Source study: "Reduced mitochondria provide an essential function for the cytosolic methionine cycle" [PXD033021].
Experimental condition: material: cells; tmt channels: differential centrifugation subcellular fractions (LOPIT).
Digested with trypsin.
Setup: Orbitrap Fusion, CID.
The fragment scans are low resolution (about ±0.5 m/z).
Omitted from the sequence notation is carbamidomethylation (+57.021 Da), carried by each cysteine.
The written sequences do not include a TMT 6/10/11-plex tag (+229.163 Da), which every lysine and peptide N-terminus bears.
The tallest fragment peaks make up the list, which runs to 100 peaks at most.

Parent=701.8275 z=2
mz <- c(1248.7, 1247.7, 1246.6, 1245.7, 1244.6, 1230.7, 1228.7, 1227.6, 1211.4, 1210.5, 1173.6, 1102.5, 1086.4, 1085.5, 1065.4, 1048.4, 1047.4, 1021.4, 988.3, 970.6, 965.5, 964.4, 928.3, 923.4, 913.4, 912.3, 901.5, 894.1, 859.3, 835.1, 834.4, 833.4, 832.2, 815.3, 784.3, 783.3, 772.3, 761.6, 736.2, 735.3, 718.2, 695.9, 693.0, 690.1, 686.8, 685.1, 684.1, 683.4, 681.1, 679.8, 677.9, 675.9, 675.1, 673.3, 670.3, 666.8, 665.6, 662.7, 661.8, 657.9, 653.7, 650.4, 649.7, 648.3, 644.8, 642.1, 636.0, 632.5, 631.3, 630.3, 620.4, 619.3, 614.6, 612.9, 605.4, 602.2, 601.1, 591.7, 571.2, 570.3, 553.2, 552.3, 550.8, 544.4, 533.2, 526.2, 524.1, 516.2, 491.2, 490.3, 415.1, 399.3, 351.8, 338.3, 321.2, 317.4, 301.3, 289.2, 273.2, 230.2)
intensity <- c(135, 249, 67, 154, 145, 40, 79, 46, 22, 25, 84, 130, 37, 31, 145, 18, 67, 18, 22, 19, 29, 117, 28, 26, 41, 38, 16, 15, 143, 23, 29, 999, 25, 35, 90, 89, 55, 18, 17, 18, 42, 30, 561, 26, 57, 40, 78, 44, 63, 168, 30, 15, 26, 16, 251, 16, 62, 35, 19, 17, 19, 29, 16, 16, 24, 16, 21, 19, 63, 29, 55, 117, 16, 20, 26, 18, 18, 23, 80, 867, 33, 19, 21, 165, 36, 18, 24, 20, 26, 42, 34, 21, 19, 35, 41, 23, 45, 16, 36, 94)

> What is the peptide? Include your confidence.
ANESSDMTYR (firm)

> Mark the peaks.
* 273.2 = a1
* 301.3 = b1
* 321.2 = y2-17
* 544.4 = b3
* 553.2 = y4-17
* 570.3 = y4
* 571.2 = y4 M+1
* 631.3 = b4
* 693.0 = p-18^2
* 772.3 = y6
* 815.3 = b6-18
* 833.4 = b6
* 834.4 = b6 M+1
* 859.3 = y7
* 964.4 = b7
* 965.5 = b7 M+1
* 988.3 = y8
* 1047.4 = b8-18
* 1065.4 = b8
* 1085.5 = y9-17
* 1102.5 = y9
* 1210.5 = b9-18
* 1228.7 = b9

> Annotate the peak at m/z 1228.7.
The annotation at m/z 1228.7 is b9, which stands for the first 9 residues (ANESSDMTY), charge 1+.

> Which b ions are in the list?
b1, b3, b4, b6, b7, b8 and b9.

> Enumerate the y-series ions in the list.
y4, y6, y7, y8 and y9.